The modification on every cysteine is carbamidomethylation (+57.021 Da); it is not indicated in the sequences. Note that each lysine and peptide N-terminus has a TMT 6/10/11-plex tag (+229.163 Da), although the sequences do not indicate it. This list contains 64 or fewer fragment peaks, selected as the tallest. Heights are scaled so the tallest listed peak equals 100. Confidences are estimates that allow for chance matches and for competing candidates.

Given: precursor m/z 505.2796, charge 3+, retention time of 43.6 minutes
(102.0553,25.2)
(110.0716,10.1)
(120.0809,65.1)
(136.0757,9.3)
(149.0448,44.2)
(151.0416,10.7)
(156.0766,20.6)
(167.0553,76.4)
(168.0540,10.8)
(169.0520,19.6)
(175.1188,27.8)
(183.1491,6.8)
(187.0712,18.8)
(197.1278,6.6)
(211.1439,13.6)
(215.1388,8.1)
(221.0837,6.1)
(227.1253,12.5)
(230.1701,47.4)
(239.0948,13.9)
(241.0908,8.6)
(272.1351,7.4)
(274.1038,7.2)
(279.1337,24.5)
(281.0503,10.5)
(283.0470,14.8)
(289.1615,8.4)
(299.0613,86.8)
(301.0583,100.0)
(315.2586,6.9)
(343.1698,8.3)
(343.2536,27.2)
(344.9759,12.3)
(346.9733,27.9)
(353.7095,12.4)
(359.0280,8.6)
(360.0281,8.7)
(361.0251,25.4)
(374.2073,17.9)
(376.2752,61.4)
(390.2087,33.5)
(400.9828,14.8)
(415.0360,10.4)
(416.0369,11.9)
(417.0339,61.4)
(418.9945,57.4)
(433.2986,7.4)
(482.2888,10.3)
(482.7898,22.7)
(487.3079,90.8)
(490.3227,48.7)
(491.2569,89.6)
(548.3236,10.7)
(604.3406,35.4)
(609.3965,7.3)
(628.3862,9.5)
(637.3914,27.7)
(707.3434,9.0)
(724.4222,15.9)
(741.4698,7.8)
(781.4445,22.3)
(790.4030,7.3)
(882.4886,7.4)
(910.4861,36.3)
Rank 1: IFFSGEITTNR, firm
Elemental formula: C66[13C]4H109N16[15N]O20
Calculated monoisotopic mass: 1512.8139 Da
Error: +2.0 ppm
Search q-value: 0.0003
From protein: Type IV pilus assembly protein PilM (DQK91_13395, A0A6P1ZGK6)
Protein positions: 377-387
Species: Oceanidesulfovibrio marinus
Observed mass: 1512.817 Da
Labelled peaks: 491.2569 y4, 120.0809 imm(F), 490.3227 b2, 230.1701 cleaved tag, 910.4861 b6, 604.3406 y5, 390.2087 y3, 175.1188 y1, 637.3914 b3, 343.2536 b1, 102.0553 imm(E), 781.4445 b5, 724.4222 b4, 289.1615 y2, 272.1351 y2-NH3, 882.4886 a6, 790.4030 y7, 609.3965 a3, 274.1038 int. SGE, 315.2586 a1

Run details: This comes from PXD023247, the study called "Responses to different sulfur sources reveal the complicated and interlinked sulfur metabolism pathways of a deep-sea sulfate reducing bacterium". Origin (species): Oceanidesulfovibrio marinus. Experimental condition: run type: fraction series; strain: CS1; material: cells. Protease used: trypsin. Fragmentation: HCD; instrument: Q Exactive Plus.